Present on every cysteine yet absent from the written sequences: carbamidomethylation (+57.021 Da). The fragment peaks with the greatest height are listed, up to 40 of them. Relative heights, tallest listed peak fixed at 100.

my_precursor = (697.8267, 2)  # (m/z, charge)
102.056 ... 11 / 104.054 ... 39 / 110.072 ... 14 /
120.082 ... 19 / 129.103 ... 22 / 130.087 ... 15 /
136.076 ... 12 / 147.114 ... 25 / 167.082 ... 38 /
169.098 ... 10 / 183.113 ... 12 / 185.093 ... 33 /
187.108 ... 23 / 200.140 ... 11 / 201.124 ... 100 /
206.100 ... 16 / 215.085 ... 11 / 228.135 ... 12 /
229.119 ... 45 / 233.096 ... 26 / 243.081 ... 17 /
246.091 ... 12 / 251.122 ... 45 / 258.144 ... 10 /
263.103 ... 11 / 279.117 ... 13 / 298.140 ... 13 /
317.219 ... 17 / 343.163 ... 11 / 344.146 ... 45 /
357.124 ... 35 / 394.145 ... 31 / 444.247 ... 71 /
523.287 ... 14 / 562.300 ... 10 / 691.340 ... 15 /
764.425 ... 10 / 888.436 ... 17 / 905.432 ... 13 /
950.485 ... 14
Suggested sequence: MFDITVEDPAEK (90%)
Modifications: none
Chemical formula: C61H95N13O22S
Calculated mass: 1393.6435 Da
Error: -3.4 ppm
Bond coverage: 5 of 11
Organism: Neurospora crassa
Residues whose order the peaks leave open: M1-F2, T5-D8, P9-E11
Peak annotations: y_4 (444.247) | int(VED) (344.146) | a_2 (251.122) | immonium M (104.054) | b_3 (394.145) | y_1 (147.114) | y_1-H2O (129.103) | immonium F (120.082) | y_8 (888.436) | y_1-NH3 (130.087) | int(PAE) (298.140) | b_2 (279.117) | immonium E (102.056) | y_2-H2O (258.144)

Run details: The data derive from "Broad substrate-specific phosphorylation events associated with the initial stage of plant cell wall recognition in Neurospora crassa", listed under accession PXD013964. Species: Neurospora crassa. Sample details: strain: FGSC 2489; genotype: wild type; medium: Vogel's salts, pre-grown on 2% sucrose; treatment: cellobiose; dose: 0.5%; time: 2 minute. The peptides come from proteins digested with trypsin. Spectrometer: Q Exactive.